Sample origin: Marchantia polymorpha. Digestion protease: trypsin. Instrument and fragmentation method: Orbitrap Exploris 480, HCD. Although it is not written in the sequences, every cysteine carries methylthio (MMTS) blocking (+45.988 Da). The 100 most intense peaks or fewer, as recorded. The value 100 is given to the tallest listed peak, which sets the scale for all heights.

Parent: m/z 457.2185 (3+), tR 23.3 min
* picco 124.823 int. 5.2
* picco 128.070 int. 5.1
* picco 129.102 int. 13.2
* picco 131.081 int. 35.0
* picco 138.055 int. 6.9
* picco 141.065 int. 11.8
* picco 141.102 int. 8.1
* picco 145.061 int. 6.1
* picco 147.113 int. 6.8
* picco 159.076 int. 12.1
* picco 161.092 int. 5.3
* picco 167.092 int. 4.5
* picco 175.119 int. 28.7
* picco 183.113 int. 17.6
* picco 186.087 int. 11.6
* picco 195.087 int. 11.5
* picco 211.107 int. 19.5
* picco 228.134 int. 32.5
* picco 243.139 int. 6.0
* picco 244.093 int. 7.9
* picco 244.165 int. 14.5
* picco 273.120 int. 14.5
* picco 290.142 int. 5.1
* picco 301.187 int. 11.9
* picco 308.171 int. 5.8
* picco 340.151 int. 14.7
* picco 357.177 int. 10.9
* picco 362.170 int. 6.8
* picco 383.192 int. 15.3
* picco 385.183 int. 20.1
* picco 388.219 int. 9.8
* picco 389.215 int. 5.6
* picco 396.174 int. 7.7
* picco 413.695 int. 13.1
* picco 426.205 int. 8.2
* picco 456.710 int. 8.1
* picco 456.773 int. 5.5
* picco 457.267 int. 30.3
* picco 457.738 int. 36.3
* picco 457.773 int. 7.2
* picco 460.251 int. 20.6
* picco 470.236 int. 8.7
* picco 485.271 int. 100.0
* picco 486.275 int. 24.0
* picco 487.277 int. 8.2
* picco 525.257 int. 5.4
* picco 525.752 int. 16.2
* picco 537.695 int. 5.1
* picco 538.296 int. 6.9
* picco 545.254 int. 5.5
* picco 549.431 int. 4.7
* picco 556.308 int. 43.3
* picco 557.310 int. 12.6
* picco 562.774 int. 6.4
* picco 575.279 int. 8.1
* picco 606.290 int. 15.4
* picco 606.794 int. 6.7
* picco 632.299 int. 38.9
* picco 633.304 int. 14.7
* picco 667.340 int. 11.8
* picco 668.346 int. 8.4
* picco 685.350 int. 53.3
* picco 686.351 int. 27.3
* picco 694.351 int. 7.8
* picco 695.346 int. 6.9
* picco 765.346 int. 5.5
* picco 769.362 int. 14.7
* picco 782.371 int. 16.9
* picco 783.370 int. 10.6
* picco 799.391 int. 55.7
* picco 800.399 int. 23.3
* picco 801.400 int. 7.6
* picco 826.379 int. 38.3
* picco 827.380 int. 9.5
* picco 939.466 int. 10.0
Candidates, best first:
1. GTSGQLGHGDAVDR (99%)
Modified residues: none | Molecular formula: C54H88N20O22 | Calculated monoisotopic mass: 1368.6382 Da | Precursor error: -3.3 ppm | Bond coverage: 11 of 13 | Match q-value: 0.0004 | Source protein: RCC1-like domain-containing protein (AXG93_4080s1070, A0A176VV40) | Precursor neutral mass: 1368.634 Da
Assignments:
131.081  a2
141.065  b2-H2O
159.076  b2
175.119  y1
244.093  int(GDA)
273.120  y2-NH3
290.142  y2
308.171  int(LGH)
385.183  y7++
389.215  y3
413.695  y8++
460.251  y4
470.236  y9++
525.257  y10-H2O++
525.752  y10-NH3++
562.774  y11++
575.279  y5
606.290  y12++
606.794  y12++ 13C
632.299  y6
633.304  y6 13C
769.362  y7
826.379  y8
827.380  y8 13C
939.466  y9